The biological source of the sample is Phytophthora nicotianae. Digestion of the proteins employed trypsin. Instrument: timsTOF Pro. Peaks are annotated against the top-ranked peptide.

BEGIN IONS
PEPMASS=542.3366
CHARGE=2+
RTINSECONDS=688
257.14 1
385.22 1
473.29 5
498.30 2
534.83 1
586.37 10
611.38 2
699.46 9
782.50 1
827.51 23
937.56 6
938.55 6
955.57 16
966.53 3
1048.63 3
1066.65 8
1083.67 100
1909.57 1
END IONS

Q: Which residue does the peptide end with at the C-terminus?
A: R (arginine).

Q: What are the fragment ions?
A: 473.29 is y4, 586.37 is y5, 699.46 is y6, 827.51 is y7, 955.57 is y8, 385.22 is b3, 498.30 is b4, 611.38 is b5, 938.55 is y8-NH3, 1083.67 is precursor

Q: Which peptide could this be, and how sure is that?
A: KQQLIGLQR - high